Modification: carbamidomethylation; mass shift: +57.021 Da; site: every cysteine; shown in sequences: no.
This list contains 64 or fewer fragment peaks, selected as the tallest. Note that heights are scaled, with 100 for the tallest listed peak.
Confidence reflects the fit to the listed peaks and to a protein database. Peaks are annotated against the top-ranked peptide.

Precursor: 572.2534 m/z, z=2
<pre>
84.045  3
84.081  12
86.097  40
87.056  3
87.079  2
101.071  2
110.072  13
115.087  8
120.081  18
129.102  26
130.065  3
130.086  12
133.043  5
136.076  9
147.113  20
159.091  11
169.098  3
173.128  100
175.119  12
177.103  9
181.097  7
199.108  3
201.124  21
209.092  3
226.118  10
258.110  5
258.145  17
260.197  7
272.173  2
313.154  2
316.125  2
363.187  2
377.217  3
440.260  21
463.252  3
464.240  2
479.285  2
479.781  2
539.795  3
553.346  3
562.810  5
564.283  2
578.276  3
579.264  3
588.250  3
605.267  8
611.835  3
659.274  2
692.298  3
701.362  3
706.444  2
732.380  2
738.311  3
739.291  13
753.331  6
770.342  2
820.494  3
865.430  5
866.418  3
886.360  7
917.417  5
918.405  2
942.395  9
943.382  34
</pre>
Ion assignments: {"y1": 147.113, "y3": 363.187, "y4": 464.240, "y5": 579.264, "y6": 739.291, "y7": 886.360, "y8": 943.382, "b2": 201.124, "b3": 258.145, "y1-H2O": 129.102, "y1-NH3": 130.086, "a2": 173.128, "immonium K-NH3": 84.081, "immonium L/I": 86.097, "immonium F": 120.081, "immonium C(cam)": 133.043}
Top hit: SLGFCDTTN(+0.98)K (confidence 0.98)
PTMs: deamidation on N9
Theoretical neutral mass: 1142.4914 Da
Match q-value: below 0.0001
From protein: Complement C1q subcomponent subunit A (C1QA, P02745)
Taxon: Homo sapiens
Order not fixed by the main ion series: S1-L2, T8-N9

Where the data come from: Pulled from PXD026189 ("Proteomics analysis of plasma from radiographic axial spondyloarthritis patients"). Organism(s): Homo sapiens. Sample details: material: depleted plasma; treatment: adalimumab; clinical group: axial spondyloarthritis, non-responder. The proteins were cleaved with trypsin. Note that the instrument was Q Exactive HF.